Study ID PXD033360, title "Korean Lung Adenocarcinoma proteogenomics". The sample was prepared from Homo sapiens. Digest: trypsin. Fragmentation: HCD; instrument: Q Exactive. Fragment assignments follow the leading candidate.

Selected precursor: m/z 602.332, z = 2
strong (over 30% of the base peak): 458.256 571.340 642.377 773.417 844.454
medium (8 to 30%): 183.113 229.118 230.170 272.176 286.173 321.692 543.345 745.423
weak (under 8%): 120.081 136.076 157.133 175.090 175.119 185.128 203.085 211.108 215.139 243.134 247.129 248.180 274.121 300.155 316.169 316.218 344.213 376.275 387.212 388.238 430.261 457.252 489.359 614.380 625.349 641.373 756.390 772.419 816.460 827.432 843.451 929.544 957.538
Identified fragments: 247.129 is y2 +EV; 344.213 is b1 +(tmt)-N; 458.256 is b2 +N; 571.340 is b3 +I; 642.377 is b4 +A; 773.417 is b5 +M; 844.454 is b6 +A; 957.538 is b7 +L; 229.118 is y2-H2O; 625.349 is b4-NH3; 756.390 is b5-NH3; 827.432 is b6-NH3; 316.218 is a1; 430.261 is a2; 543.345 is a3; 614.380 is a4; 745.423 is a5; 816.460 is a6; 929.544 is a7; 157.133 is internal-IA-CO; 175.090 is internal-AM-CO; 185.128 is internal-IA; 203.085 is internal-AM; 215.139 is internal-LE-CO; 243.134 is internal-LE; 274.121 is internal-AMA; 316.169 is internal-IAM; 230.170 is tag ion
Rank 1: (tmt)-NNIAMALEV
Match confidence: almost certain, 99%
Lower-ranked matches: nothing close
Chemical formula: C49[13C]4H91N12[15N]O16S; Monoisotopic mass: 1202.6532 Da; From protein: ATP synthase peripheral stalk subunit b, mitochondrial (ATP5PB, P24539); Organism: Homo sapiens; Precursor neutral mass: 1202.649 Da; Specificity: one end was not made by the enzyme